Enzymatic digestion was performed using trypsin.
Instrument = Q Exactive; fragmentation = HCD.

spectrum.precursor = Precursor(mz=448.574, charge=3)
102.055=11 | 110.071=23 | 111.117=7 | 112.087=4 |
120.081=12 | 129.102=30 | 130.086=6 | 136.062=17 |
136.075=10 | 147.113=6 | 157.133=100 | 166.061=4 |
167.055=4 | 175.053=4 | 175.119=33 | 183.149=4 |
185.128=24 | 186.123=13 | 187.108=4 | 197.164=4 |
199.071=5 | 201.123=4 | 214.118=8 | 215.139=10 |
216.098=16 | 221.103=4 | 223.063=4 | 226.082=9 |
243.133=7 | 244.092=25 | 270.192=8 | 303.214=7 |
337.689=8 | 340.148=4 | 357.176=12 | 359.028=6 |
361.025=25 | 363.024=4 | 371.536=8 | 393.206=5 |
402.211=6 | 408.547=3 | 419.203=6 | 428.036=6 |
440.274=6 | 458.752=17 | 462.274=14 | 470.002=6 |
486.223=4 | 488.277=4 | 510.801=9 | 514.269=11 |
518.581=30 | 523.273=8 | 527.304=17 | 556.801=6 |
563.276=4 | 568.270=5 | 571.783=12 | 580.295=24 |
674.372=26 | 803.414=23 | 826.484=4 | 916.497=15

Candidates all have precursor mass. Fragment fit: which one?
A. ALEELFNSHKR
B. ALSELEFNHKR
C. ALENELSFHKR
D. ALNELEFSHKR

D fits best. Matched b and y fragment ions: 6 for A, 5 for B, 9 for C and 13 for D.

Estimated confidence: 99%
Explained peaks: a2 at 157.133, y1 at 175.119, y5 at 674.372, internal NE at 244.092, b2 at 185.128, y9(2+) at 580.295, Imm-H at 110.071, y6 at 803.414, y7(2+) at 458.752, y4 at 527.304, internal NE-CO at 216.098, y7 at 916.497, y9-NH3(2+) at 571.783, internal LNE at 357.176, Imm-F at 120.081, Imm-E at 102.055, y8-H2O(2+) at 514.269, internal EL-CO at 215.139, internal NE-H2O at 226.082, y8(2+) at 523.273, y5(2+) at 337.689, y2 at 303.214, internal EL at 243.133, y6(2+) at 402.211, y3 at 440.274, y6-H2O(2+) at 393.206, Imm-R-NH3 at 112.087